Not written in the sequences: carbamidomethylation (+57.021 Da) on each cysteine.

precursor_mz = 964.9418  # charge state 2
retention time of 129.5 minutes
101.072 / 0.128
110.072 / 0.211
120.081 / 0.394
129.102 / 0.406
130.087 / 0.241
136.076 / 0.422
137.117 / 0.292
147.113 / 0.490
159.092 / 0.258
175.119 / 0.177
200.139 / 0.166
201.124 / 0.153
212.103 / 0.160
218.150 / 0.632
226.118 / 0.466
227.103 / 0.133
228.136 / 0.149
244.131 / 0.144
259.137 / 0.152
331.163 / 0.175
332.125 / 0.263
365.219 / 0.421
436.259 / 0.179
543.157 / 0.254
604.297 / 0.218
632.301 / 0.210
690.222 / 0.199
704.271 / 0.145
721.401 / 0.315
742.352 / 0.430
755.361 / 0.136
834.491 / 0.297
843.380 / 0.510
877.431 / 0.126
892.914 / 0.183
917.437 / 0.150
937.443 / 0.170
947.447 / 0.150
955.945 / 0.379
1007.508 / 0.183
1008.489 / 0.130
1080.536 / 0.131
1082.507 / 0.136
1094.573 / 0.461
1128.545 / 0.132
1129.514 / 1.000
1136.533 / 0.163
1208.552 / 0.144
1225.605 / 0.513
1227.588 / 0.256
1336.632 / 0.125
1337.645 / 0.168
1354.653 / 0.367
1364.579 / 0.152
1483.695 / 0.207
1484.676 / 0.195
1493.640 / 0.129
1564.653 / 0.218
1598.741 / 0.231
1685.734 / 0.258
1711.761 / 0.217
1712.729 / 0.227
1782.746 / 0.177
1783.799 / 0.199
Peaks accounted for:
- y1 +K, 147.11
- y2 +A, 218.15
- y3 +F, 365.22
- y4 +A, 436.26
- y6 +RE, 721.40
- y7 +L, 834.49
- y9 +ME, 1094.57
- y10 +M, 1225.61
- y11 +E, 1354.65
- y12 +E, 1483.70
- y12 2+, 742.35
- y13 +D, 1598.74
- y14 +S, 1685.73
- y14 2+, 843.38
- y15 2+ +V, 892.91
- b3 +GSV, 244.13
- b4 +S, 331.16
- b7 +DEE, 704.27
- b12, 1364.58
- b13 +E, 1493.64
- b14 +A, 1564.65
- b15 +F, 1711.76
- b16 +A, 1782.75
- y1-H2O, 129.10
- y1-NH3, 130.09
- y2-H2O, 200.14
- y2-NH3, 201.12
- y10-H2O 2+, 604.30
- y11-H2O, 1336.63
- y11-NH3, 1337.65
- b3-H2O, 226.12
- parent-H2O 2+, 955.95
- immonium F, 120.08
Hits:
1. GSVSDEEMMELREAFAK, 99%
PTMs: none | Error: +1.8 ppm | Intensity explained: 59% | Backbone bonds with an ion: 14 of 16 | Protein match: Plastin-2 (LCP1, P13796) | Position in protein: 4-20 | Protein's organism: Homo sapiens

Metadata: Organism(s): Homo sapiens. Experimental condition: material: prostate tissue, FFPE radical prostatectomy; extract: whole cell protein extract, FASP digest; method: super-SILAC spike-in, SAX fractionation, Q Exactive. Protease for the digest: trypsin. Fragmentation | HCD.